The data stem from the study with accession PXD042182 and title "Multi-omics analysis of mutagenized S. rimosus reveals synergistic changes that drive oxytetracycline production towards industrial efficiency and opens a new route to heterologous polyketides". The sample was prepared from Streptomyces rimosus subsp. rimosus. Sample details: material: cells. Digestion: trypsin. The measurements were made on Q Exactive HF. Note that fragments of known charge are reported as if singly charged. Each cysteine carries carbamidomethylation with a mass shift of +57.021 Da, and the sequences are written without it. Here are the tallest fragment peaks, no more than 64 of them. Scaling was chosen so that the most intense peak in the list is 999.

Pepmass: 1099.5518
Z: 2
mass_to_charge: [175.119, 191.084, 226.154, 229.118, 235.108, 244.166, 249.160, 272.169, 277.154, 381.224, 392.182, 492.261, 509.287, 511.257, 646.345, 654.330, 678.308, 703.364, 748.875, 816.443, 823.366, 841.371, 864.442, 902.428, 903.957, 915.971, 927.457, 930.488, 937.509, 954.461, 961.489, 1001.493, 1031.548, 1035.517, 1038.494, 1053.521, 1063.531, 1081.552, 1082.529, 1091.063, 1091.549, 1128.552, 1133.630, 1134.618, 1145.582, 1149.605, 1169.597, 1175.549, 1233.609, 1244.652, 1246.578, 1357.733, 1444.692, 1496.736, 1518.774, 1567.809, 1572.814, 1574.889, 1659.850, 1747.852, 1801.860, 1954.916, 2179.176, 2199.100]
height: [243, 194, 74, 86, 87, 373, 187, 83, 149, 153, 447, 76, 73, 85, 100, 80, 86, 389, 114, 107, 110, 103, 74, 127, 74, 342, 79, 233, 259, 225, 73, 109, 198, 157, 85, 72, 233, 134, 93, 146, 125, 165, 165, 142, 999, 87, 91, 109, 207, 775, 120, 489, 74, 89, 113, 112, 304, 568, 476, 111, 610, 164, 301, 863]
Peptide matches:
1) YLDFSSQLVNTNIGHQHPK	firm, 99%
Chemical formula: C98H148N28O30; Share of listed intensity explained: 52%; Cleavages seen: 15 of 18; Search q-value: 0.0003; Source protein: 5-aminovalerate aminotransferase DavT (davT2, A0ABY3Z3T2); Precursor neutral mass: 2197.089 Da; Residues the ladder does not order: Y1-L2, S6-Q7, P18-K19
What each peak is:
  226.154 y2-H2O
  229.118 internal LD
  235.108 internal FS
  244.166 y2
  249.160 a2
  277.154 b2
  381.224 y3
  392.182 b3
  492.261 y4-NH3
  509.287 y4
  646.345 y5
  703.364 y6
  816.443 y7
  823.366 b7-H2O
  841.371 b7
  903.957 y16²⁺
  930.488 y8
  954.461 b8
  961.489 y17²⁺
  1031.548 y9
  1035.517 b9-H2O
  1053.521 b9
  1128.552 y10-NH3
  1145.582 y10
  1244.652 y11
  1357.733 y12
  1572.814 y14
  1659.850 y15
  1954.916 b17